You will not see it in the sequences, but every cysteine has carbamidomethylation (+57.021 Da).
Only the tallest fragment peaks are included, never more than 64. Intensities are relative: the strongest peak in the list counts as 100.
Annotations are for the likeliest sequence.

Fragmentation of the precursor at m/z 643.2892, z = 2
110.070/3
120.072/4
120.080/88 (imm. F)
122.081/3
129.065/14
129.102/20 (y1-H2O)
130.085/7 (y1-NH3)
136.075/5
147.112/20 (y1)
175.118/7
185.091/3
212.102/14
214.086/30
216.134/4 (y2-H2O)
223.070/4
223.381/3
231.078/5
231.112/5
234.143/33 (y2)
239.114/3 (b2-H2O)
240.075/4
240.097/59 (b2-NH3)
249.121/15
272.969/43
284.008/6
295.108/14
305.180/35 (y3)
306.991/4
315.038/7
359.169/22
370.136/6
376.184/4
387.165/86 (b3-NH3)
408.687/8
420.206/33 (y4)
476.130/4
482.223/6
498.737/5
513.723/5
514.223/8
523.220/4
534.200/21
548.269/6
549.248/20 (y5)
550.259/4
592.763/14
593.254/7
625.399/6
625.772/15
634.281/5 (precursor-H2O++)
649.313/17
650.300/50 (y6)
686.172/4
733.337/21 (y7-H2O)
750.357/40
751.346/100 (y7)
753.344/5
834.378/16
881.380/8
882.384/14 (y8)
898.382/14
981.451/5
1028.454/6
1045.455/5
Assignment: QQFMTTQ(deam)DASK 0.98
Monoisotopic mass: 1284.5656 Da
Mass error: -1.4 ppm
Protein match: Secretagogin (SCGN, O76038)
Taxon: Homo sapiens
Measured neutral mass: 1284.564 Da
Order not fixed by the main ion series: Q1-F3

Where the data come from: Sample organism: Homo sapiens. Cleaved with trypsin. Fragmentation technique: HCD.